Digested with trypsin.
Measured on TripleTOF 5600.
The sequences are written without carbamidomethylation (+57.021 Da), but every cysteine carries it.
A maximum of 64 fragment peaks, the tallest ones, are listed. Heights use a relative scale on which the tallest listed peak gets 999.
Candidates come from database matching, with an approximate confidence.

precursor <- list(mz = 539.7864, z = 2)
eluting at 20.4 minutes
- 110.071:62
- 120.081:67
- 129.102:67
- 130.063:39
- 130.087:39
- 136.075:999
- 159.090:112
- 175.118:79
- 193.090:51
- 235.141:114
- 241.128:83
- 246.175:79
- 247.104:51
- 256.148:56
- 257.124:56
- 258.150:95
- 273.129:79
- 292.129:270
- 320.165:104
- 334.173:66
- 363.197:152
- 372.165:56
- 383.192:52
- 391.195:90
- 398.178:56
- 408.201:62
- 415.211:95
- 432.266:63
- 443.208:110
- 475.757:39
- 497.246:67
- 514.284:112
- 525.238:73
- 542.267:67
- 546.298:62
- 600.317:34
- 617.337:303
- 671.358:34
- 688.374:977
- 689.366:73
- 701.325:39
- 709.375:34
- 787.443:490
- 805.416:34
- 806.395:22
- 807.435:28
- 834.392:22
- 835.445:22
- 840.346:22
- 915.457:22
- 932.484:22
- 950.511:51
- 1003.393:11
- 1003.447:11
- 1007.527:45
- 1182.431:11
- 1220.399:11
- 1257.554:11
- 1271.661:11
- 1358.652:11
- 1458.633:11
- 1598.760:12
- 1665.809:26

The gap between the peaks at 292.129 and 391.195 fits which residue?
The gap amounts to 99.066; the matching residue is valine (V) at residue mass 99.068.

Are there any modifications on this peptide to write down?
No modification to report.

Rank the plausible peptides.
AGYVAANWVK
Match confidence: firm, 99%

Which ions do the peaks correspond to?
129.102 (y1-H2O) | 130.087 (y1-NH3) | 136.075 (imm Y) | 159.090 (imm W) | 257.124 (internal AAN) | 292.129 (b3) | 334.173 (internal YVA) | 372.165 (internal ANW) | 391.195 (b4) | 475.757 (y8++) | 546.298 (y4) | 600.317 (y5-NH3) | 617.337 (y5) | 688.374 (y6) | 787.443 (y7) | 950.511 (y8) | 1007.527 (y9)

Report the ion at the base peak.
The annotation at m/z 136.075 is imm Y, which stands for the immonium ion of tyrosine.

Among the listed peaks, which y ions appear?
y4, y5, y6, y7, y8 and y9.